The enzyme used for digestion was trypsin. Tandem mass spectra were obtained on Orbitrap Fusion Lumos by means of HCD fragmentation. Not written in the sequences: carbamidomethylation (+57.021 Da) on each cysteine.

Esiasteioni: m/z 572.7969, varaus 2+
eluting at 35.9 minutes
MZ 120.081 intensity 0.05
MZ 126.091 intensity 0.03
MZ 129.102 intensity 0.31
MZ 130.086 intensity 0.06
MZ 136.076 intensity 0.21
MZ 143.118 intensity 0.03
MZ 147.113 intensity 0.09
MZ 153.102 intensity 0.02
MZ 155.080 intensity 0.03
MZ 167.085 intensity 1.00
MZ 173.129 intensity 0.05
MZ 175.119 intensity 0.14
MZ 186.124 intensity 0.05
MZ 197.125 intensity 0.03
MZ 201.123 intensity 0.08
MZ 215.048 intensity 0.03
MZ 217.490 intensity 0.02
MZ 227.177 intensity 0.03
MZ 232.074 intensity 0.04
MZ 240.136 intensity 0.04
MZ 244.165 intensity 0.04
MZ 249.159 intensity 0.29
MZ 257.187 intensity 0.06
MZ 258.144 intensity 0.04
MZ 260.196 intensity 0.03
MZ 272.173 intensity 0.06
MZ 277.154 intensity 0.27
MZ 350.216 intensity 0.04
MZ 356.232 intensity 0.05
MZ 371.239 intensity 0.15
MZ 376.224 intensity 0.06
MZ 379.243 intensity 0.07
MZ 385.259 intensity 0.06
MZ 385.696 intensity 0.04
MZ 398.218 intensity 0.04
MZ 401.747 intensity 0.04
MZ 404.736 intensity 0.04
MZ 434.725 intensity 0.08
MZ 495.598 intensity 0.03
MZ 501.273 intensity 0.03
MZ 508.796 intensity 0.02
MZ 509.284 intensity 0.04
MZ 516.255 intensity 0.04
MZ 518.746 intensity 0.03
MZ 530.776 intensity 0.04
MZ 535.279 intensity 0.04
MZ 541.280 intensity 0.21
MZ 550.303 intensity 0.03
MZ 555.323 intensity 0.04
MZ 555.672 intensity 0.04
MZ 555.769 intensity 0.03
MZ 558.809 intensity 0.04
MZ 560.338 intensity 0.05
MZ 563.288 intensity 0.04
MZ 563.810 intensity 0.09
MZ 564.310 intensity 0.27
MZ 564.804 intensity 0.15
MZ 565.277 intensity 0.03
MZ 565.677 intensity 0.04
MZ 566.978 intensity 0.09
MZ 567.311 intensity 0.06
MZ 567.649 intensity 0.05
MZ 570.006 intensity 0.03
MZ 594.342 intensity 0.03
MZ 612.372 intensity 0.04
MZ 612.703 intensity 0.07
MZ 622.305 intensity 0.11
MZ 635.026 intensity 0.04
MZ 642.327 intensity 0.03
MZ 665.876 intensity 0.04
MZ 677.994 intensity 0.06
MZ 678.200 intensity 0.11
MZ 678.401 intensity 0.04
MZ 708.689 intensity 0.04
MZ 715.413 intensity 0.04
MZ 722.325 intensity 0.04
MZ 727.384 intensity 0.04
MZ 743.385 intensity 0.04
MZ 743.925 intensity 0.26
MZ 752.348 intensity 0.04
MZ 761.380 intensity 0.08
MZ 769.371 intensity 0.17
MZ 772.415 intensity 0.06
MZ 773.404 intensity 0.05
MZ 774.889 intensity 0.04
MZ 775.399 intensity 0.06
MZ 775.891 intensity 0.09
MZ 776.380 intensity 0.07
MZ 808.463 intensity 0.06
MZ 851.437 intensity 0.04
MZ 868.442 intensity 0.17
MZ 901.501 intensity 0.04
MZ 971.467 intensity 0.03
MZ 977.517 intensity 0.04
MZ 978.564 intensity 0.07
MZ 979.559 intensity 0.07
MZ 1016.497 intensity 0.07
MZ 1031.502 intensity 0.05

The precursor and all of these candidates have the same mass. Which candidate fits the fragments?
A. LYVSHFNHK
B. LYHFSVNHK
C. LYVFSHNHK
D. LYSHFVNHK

C, LYVFSHNHK. Series b and y, matched ions: 9 for A, 7 for B, 11 for C and 7 for D.

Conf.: 0.99
Labelled peaks:
120.081 immonium F
129.102 y1-H2O
130.086 y1-NH3
136.076 immonium Y
147.113 y1
249.159 a2
277.154 b2
376.224 b3
398.218 y3
434.725 y7 2+
516.255 y8 2+
535.279 y4
622.305 y5
752.348 y6-NH3
769.371 y6
868.442 y7
1031.502 y8